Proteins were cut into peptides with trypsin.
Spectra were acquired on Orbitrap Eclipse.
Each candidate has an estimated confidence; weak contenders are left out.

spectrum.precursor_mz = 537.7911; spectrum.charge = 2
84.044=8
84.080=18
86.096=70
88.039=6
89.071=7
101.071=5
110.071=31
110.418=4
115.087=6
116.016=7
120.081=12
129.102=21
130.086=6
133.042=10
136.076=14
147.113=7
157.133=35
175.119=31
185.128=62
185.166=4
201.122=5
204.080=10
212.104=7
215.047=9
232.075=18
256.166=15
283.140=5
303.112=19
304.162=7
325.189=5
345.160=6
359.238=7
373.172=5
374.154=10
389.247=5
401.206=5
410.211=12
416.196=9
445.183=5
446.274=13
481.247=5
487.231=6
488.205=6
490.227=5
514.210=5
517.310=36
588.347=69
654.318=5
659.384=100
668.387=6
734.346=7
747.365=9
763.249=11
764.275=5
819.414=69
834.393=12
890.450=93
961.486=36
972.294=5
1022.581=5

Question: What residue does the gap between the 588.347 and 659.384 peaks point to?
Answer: Gap: 71.037 | Match: alanine (A) | Residue mass: 71.037

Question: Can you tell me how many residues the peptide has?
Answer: The peptide has 11 residues.

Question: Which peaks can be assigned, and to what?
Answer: 86.096 is L/I immonium, 133.042 is C(cam) immonium, 157.133 is a2, 175.119 is y1, 185.128 is b2, 204.080 is internal AC(cam)-CO, 232.075 is internal AC(cam), 256.166 is b3, 303.112 is internal AAC(cam), 359.238 is y3, 401.206 is y8-H2O(2+), 410.211 is y8(2+), 416.196 is b4, 446.274 is y4, 481.247 is y10(2+), 487.231 is b5, 517.310 is y5, 588.347 is y6, 659.384 is y7, 819.414 is y8, 890.450 is y9, 961.486 is y10

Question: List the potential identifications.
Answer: {"LAAC(cam)AAASALR": "secure, 99%"}